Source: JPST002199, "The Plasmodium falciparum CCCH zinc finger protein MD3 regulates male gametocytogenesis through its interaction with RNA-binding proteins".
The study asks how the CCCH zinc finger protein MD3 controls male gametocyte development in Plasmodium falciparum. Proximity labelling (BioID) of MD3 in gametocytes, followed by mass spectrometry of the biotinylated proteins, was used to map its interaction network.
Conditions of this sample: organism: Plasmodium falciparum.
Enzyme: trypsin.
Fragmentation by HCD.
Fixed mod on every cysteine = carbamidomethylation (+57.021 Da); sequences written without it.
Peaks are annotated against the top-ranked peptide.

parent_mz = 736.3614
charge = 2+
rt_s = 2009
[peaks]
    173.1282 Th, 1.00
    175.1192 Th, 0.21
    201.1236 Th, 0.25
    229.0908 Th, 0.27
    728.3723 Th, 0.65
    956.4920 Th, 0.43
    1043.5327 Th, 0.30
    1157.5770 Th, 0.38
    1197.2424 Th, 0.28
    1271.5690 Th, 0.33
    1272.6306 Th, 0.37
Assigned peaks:
175.1192  y1
728.3723  y5
956.4920  y7
1043.5327  y8
1157.5770  y9
201.1236  b2
173.1282  a2
Best match: SINNSDIYNYLR [confident, 99%]
Modifications: none
Chemical formula: C64H98N18O22
Mass error: -1.4 ppm
Cleavages seen: 6 of 11
Neutral mass: 1470.708 Da
Residues the ladder does not order: S1-I2, D6-I7, Y8-L11